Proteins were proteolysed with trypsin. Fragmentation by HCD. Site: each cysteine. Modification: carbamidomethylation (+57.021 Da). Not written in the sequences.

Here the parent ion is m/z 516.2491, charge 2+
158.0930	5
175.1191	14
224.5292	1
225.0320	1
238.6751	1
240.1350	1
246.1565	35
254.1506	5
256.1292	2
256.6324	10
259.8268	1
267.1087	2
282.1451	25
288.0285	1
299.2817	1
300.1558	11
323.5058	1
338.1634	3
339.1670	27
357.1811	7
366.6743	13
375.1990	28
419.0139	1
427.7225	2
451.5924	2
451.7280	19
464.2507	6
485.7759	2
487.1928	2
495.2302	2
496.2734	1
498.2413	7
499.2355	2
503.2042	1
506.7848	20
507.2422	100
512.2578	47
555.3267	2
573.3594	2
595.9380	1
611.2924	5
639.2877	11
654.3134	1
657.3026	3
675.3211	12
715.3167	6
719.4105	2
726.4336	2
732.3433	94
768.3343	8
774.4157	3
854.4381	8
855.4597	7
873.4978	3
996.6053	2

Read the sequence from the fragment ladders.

The uncharged mass of the precursor at m/z 516.2491 (2+) is 1030.484 Da.

y series, C-terminal end first, starting from the mass of water plus a proton (19.018):
y1 175.1191: +156.1013 = R
y2 246.1565: +71.0374 = A
y3 375.1990: +129.0425 = E
y4 512.2578: +137.0588 = H
y5 675.3211: +163.0633 = Y
y6 732.3433: +57.0222 = G
Subtracting the last y ion from MH+: 299.15 = a gap consistent with L/I + W

With a proton (1.007) as the starting point, the b ladder from the N-terminus reads:
b2 300.1558: +299.1485 = a gap consistent with L/I + W
b3 357.1811: +57.0253 = G
b5 657.3026: +300.1215 = a gap consistent with H + Y, or N + W
Mass difference, last b ion to MH+ minus H2O: 356.18 = unidentified residues

So far the sequence reads {299.1485}GYHEAR, with masses in place of the unread parts.

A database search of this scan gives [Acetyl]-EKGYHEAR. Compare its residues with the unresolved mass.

- [Acetyl]-EK: calculated 299.148, observed 299.1485
Peptide mass: 1030.483 Da (calculated).

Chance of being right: 0.90
Close rivals: EK[Acetyl]GYHEAR: 0.05
Fragment matches (best match): parent-H2O++ at 507.2422; y6+ at 732.3433; y4+ at 512.2578; y2+ at 246.1565; y3+ at 375.1990; b3-H2O+ at 339.1670; b2-H2O+ at 282.1451; y1+ at 175.1191; y6++ at 366.6743; y5+ at 675.3211; b5-H2O+ at 639.2877; b2+ at 300.1558; y4++ at 256.6324; b6-H2O+ at 768.3343; b3+ at 357.1811; y6-NH3+ at 715.3167; y1-NH3+ at 158.0930; y5++ at 338.1634; b5+ at 657.3026; y4-NH3+ at 495.2302; HE internal at 267.1087; GYHE internal at 487.1928